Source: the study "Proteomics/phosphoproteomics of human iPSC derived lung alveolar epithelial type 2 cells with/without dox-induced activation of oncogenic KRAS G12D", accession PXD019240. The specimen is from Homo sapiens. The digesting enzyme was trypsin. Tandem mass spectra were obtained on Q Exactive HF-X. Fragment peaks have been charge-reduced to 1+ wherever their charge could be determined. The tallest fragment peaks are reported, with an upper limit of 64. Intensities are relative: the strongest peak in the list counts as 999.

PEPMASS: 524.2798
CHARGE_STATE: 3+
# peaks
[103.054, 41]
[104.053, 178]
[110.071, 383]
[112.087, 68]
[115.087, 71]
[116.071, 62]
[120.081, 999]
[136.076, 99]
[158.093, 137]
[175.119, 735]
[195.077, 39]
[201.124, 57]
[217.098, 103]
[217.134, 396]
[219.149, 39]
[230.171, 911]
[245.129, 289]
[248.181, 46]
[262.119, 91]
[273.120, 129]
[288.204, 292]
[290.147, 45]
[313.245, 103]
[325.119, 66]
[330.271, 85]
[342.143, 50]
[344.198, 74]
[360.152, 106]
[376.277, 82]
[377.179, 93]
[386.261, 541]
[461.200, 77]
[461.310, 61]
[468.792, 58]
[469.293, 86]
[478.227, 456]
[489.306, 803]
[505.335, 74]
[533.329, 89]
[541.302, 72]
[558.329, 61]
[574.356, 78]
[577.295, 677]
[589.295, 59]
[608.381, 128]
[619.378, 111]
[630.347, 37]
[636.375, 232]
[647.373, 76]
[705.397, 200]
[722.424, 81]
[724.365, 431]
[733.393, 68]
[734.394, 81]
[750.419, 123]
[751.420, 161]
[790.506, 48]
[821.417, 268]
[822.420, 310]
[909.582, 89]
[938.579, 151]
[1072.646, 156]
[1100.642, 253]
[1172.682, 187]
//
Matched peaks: [(120.081, "immonium F"), (230.171, "intact tag"), (489.306, "b2"), (175.119, "y1"), (577.295, "y5"), (478.227, "y4"), (724.365, "y6"), (217.134, "int. PF-CO"), (245.129, "int. PF"), (821.417, "y7"), (636.375, "b3"), (104.053, "immonium M"), (158.093, "y1-NH3"), (273.120, "y2-NH3"), (608.381, "a3"), (750.419, "b4"), (619.378, "int. K[TMT6plex]FN"), (360.152, "y3-NH3"), (377.179, "y3"), (262.119, "int. FN"), (722.424, "a4"), (461.200, "y4-NH3"), (344.198, "int. PFV"), (505.335, "int. K[TMT6plex]F"), (112.087, "immonium R-NH3"), (733.393, "b4-NH3"), (461.310, "a2"), (201.124, "int. VT"), (290.147, "y2")]
Interpretation: MK[TMT6plex]FNPFVTSDR
How sure: 0.99
Modifications: a TMT 6/10/11-plex tag on K2 | Theoretical neutral mass: 1569.8176 Da | Precursor error: -0.0 ppm | Intensity explained: 64% | Neutral mass: 1569.818 Da